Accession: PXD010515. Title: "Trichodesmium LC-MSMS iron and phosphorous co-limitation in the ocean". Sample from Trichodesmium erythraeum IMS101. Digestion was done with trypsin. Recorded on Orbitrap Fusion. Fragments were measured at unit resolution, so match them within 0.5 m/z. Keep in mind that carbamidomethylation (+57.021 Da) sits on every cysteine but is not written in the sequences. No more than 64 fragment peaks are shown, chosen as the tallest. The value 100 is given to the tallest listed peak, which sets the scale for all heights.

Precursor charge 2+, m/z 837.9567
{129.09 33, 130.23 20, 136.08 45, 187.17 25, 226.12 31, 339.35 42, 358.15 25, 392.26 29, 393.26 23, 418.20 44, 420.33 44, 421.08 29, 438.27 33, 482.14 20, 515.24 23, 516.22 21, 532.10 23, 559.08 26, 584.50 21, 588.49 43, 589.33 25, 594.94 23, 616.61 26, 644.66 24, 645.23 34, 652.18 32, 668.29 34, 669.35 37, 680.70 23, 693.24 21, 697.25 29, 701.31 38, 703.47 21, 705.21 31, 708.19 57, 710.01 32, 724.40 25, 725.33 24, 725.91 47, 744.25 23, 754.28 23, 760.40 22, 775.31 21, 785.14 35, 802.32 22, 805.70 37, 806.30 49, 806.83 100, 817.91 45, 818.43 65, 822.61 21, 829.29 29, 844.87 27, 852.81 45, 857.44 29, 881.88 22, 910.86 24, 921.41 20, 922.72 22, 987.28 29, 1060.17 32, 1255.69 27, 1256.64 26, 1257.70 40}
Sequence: KYGAPQIVN[Deamidated]DGITVAK
Estimated probability: 75%
Observed mass: 1673.899 Da
Fragment ions: 129.09 y1-H2O, 136.08 immonium Y, 392.26 a4, 418.20 y4, 420.33 b4, 588.49 y6, 645.23 b6, 703.47 y7, 818.43 y8, 829.29 precursor-H2O^2, 857.44 b8, 1255.69 y12, 1256.64 y12 13C, 1257.70 b12